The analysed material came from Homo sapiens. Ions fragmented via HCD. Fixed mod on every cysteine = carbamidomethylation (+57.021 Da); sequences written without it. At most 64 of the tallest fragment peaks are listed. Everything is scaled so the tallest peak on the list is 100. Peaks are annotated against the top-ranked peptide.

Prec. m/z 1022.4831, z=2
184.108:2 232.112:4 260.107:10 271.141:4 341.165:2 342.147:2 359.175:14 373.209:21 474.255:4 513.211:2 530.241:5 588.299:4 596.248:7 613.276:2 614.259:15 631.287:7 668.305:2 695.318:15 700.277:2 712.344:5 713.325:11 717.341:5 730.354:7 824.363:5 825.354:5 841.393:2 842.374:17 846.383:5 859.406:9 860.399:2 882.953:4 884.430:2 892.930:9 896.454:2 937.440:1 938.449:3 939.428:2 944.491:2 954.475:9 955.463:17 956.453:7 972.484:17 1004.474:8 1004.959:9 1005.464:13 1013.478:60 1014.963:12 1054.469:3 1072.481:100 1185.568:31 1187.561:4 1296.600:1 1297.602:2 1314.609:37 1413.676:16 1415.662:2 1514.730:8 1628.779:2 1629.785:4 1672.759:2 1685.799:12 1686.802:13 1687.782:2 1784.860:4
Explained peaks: 232.112 a2 | 260.107 b2 | 271.141 VGN internal | 341.165 b3-18 | 342.147 b3-17 | 359.175 b3 | 373.209 y3 | 474.255 y4 | 513.211 b5-17 | 530.241 b5 | 588.299 y5 | 613.276 b6-18 | 614.259 b6-17 | 631.287 b6 | 700.277 PEEENT internal | 712.344 b7-18 | 713.325 b7-17 | 717.341 y6 | 730.354 b7 | 841.393 b8-18 | 842.374 b8-17 | 846.383 y7 | 859.406 b8 | 892.930 y16(2+) | 944.491 a9 | 954.475 b9-18 | 955.463 b9-17 | 972.484 b9 | 1013.478 precursor-18(2+) | 1054.469 y9-18 | 1072.481 y9 | 1185.568 y10 | 1296.600 y11-18 | 1297.602 y11-18+i | 1314.609 y11 | 1413.676 y12 | 1514.730 y13 | 1628.779 y14 | 1685.799 y15 | 1686.802 y15+i | 1784.860 y16
Rank 1: QMVGNTVELPEEENTPEK
Assignment confidence: confident
Modifications: none; Molecular formula: C85H138N22O34S; Share of listed intensity explained: 82%; Bonds covered: 13 of 17; Precursor neutral mass: 2042.952 Da; Stretches of unproven order: Q1-M2, P10-E11, P16-K18